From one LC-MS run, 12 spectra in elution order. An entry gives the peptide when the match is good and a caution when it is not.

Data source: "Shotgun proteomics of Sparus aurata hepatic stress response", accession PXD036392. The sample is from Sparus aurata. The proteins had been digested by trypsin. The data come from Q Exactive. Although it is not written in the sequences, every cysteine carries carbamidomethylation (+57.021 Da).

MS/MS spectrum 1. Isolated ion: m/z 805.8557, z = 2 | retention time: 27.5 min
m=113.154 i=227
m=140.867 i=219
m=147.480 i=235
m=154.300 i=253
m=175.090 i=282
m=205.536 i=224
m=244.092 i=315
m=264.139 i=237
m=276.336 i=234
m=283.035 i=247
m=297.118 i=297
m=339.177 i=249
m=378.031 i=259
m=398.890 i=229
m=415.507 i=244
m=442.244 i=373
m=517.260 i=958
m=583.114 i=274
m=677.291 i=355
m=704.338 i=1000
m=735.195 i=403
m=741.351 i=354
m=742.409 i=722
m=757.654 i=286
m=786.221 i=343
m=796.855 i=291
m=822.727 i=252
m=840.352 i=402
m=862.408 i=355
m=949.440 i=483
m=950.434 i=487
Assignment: QQGATGEVYCPSGEK (prob. 0.60)
Ions assigned: 297.12 b3-NH3, 517.26 y5, 677.29 y6, 796.86 prec-H2O^2+, 840.35 y7

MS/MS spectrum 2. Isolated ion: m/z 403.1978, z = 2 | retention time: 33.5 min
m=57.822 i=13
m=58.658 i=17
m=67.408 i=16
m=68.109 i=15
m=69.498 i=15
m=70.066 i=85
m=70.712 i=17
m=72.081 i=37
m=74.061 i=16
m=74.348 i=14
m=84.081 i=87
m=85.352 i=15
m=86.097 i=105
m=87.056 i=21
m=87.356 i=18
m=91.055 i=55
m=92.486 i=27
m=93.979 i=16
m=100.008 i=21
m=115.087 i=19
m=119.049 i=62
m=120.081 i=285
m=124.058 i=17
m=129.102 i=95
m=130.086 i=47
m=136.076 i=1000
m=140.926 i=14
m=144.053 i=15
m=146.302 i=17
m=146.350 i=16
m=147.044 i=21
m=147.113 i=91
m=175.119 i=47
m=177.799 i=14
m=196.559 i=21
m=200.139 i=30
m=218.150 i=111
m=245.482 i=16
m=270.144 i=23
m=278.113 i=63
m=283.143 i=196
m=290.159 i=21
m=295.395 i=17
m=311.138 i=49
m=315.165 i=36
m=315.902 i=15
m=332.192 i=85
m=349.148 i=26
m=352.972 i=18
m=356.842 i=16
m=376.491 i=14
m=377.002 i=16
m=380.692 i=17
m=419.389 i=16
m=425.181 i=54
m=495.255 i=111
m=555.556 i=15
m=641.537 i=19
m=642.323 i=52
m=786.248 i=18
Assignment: no confident match

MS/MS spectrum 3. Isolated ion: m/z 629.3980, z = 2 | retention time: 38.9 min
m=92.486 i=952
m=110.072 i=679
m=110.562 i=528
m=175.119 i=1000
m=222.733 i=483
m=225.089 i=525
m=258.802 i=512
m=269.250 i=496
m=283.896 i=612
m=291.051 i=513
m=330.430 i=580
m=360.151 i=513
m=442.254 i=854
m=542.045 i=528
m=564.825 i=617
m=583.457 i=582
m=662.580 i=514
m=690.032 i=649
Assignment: unassigned

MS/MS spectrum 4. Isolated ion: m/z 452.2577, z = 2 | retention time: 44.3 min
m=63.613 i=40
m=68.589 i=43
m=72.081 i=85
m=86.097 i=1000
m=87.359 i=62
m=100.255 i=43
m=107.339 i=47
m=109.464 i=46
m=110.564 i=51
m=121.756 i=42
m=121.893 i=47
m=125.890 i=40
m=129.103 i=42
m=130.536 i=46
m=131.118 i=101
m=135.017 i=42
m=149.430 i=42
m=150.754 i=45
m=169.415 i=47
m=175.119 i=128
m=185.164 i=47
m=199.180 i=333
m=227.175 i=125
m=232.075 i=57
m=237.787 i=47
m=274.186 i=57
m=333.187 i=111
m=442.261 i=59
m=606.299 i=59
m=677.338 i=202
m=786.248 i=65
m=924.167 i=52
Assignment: LLACIASR (prob. 0.65)
Ions assigned: 86.10 imm. L/I, 175.12 y1, 199.18 a2, 227.18 b2, 232.08 internal-AC, 333.19 y3, 606.30 y5, 677.34 y6

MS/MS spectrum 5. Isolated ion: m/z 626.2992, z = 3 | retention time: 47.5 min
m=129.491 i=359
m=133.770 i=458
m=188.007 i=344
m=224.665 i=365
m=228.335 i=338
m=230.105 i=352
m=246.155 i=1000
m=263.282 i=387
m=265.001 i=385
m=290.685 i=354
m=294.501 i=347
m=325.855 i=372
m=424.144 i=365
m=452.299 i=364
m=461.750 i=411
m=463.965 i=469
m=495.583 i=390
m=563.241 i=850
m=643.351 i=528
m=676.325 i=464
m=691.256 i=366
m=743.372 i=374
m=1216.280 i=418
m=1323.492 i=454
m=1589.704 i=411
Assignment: not identified

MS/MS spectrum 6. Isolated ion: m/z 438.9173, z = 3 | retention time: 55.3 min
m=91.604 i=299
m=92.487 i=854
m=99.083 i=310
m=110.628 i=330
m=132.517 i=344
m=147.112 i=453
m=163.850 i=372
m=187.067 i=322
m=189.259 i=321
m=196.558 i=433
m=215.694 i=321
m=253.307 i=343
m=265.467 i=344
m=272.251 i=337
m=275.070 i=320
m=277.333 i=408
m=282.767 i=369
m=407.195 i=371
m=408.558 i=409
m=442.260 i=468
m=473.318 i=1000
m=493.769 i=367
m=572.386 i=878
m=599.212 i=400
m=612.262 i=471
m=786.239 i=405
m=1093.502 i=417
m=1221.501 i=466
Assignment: unknown

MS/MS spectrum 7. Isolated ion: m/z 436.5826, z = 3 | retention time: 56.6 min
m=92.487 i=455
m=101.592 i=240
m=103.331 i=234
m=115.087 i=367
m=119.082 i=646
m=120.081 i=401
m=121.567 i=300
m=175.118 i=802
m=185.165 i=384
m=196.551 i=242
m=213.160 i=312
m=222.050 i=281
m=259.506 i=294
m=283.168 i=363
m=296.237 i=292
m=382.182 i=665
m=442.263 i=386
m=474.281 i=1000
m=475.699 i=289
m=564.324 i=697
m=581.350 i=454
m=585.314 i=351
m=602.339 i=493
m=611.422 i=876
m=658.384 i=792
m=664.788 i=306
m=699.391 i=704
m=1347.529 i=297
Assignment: no confident match

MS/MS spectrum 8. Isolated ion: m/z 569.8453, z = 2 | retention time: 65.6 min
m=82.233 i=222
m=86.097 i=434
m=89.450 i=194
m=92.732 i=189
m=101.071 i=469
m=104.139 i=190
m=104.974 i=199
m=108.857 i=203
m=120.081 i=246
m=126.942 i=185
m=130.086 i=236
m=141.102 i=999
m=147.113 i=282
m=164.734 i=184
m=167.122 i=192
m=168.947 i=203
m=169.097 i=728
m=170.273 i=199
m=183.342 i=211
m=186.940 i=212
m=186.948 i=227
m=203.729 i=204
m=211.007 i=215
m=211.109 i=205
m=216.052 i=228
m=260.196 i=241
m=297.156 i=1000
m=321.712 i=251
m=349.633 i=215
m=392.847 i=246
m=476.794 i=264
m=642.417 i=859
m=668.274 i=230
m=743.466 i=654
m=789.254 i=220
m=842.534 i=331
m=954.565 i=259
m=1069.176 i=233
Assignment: PAQVTPLTALK (prob. 0.90)
Monoisotopic mass: 1137.6758 Da
Ions assigned: 86.10 imm. L/I, 101.07 imm. Q, 130.09 y1-NH3, 141.10 a2, 147.11 y1, 169.10 b2, 260.20 y2, 297.16 b3, 321.71 y6^2+, 476.79 y9-H2O^2+, 642.42 y6, 743.47 y7, 842.53 y8

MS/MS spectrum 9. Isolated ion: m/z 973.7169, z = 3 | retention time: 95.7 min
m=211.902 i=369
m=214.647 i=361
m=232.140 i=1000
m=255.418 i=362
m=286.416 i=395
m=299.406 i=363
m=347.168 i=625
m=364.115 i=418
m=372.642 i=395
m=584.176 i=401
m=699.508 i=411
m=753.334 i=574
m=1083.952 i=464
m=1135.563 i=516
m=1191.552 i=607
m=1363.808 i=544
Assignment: DTM[+15.9949]VCGGGGAESGCNGDSGGPLNCFVDGR (prob. 0.60)
Ions assigned: 232.14 y2, 347.17 y3, 364.12 b3, 753.33 y6, 1191.55 y11

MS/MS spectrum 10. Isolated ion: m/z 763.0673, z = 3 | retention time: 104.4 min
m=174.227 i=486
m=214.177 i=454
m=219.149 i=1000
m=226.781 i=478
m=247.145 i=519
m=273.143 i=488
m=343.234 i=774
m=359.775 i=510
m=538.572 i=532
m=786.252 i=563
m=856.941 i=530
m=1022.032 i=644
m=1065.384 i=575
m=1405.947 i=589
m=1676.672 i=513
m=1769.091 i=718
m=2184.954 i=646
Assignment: VFTNIGNAYRPSTGFFTAPVK (prob. 0.60)
Ions assigned: 219.15 a2, 247.15 b2, 343.23 y3, 856.94 y16^2+

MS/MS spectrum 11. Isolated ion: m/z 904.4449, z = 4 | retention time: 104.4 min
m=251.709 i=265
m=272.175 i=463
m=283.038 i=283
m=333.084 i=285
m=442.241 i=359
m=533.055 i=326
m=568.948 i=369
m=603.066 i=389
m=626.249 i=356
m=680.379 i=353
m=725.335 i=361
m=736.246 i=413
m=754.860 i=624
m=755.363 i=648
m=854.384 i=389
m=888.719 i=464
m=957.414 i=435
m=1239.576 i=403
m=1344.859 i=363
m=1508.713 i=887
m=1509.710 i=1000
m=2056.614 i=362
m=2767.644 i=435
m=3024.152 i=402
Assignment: not identified

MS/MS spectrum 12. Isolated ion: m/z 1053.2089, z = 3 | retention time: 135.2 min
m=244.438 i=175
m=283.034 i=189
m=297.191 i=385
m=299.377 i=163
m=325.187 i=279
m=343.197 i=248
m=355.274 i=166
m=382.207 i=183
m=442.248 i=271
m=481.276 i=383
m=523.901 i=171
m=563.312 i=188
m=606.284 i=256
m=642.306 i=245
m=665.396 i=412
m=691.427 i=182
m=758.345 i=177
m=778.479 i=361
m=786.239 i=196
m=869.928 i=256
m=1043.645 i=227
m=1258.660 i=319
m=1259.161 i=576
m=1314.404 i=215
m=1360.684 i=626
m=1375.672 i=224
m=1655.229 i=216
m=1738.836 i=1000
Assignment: ESTPGGLPGVQVLALPHEGAVEIACNVESVK (prob. 0.60)
Ions assigned: 325.19 internal-PGGL, 382.21 internal-PGVQ, 481.28 internal-PGVQV, 642.31 b7, 869.93 y16^2+, 1258.66 y24^2+, 1259.16 y24^2+ 13C, 1375.67 y13, 1738.84 y16